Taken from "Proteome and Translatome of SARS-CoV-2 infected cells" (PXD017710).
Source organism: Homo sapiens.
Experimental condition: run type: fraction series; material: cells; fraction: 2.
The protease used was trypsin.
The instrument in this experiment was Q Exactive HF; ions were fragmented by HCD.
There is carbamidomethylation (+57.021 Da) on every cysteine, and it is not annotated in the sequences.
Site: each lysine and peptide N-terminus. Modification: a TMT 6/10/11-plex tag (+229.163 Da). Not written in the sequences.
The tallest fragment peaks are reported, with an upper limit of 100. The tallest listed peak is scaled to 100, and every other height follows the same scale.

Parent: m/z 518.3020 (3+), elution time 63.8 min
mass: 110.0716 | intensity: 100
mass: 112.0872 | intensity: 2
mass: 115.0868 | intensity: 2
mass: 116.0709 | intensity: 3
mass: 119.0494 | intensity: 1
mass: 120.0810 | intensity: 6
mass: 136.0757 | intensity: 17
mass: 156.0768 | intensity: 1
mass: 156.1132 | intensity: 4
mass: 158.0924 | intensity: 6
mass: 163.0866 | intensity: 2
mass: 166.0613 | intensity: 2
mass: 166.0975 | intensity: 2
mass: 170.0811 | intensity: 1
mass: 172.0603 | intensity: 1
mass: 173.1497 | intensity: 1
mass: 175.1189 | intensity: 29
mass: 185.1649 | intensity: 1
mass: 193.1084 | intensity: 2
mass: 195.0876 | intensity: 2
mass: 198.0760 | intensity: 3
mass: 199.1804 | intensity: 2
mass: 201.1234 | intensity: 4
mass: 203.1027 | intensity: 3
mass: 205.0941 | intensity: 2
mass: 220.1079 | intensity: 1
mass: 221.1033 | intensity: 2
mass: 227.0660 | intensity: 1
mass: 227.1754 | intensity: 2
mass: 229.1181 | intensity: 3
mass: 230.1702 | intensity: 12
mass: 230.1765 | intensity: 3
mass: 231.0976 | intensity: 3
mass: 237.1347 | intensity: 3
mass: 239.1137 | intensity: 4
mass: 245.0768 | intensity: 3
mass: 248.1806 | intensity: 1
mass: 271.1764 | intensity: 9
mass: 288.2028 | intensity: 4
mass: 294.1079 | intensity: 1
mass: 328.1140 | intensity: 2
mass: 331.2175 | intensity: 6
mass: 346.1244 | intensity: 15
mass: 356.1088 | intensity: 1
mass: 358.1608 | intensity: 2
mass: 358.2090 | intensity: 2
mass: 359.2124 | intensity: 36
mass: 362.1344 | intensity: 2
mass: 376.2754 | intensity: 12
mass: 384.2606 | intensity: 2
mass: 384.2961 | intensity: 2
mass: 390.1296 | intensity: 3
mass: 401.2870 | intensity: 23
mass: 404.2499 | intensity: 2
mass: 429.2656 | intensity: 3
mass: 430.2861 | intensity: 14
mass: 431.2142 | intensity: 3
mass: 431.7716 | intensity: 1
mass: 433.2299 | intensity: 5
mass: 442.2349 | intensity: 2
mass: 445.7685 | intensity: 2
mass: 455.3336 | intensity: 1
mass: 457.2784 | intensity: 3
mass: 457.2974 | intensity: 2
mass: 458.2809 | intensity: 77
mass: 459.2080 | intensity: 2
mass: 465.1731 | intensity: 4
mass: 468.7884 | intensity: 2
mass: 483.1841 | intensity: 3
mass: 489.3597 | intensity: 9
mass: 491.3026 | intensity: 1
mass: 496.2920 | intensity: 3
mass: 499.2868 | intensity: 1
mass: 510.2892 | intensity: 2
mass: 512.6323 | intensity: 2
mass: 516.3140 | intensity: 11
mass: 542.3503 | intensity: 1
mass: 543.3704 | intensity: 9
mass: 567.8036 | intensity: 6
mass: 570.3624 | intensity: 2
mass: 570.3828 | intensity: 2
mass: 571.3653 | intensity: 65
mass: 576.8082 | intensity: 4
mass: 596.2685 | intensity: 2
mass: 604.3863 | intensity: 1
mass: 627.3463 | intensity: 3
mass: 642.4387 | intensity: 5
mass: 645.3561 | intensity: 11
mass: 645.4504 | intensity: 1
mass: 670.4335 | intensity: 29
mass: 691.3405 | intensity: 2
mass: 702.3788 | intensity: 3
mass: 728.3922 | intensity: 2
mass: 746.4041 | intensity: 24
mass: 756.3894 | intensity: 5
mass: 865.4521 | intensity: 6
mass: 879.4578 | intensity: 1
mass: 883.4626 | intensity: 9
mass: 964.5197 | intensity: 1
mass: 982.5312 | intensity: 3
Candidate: EVIVHTEDIIR - very strong, 99%
Mods: only the fixed ones; Chemical formula: C66[13C]4H118N17[15N]O21; Theoretical neutral mass: 1551.8823 Da; Precursor error: +1.2 ppm; Intensity explained: 81%; Cleavages seen: 10 of 10; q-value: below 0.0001; Protein match: Exocyst complex component 6 (EXOC6, Q8TAG9); Position in protein: 107-117; Taxon: Homo sapiens; Residues the ladder does not order: none
Peak labels:
* 110.0716 = imm. H
* 112.0872 = imm. R-NH3
* 158.0924 = y1-NH3
* 175.1189 = y1
* 199.1804 = internal II-CO
* 201.1234 = internal DI-CO
* 203.1027 = internal TE-CO
* 221.1033 = internal HT-H2O
* 227.0660 = internal ED-H2O
* 227.1754 = internal II
* 229.1181 = internal DI
* 230.1702 = tag ion
* 231.0976 = internal TE
* 237.1347 = internal VH
* 239.1137 = internal HT
* 245.0768 = internal ED
* 271.1764 = y2-NH3
* 288.2028 = y2
* 328.1140 = internal TED-H2O
* 331.2175 = a1
* 346.1244 = internal TED
* 358.1608 = internal EDI
* 359.2124 = b1
* 384.2606 = y3-NH3
* 401.2870 = y3
* 404.2499 = b5²⁺
* 430.2861 = a2
* 433.2299 = y7-H2O²⁺
* 442.2349 = y7²⁺
* 445.7685 = b6-H2O²⁺
* 458.2809 = b2
* 459.2080 = internal TEDI
* 483.1841 = internal HTED
* 499.2868 = y4-NH3
* 510.2892 = b7-H2O²⁺
* 516.3140 = y4
* 543.3704 = a3
* 567.8036 = b8-H2O²⁺
* 571.3653 = b3
* 576.8082 = b8²⁺
* 627.3463 = y5-H2O
* 642.4387 = a4
* 645.3561 = y5
* 670.4335 = b4
* 728.3922 = y6-H2O
* 746.4041 = y6
* 865.4521 = y7-H2O
* 883.4626 = y7
* 964.5197 = y8-H2O
* 982.5312 = y8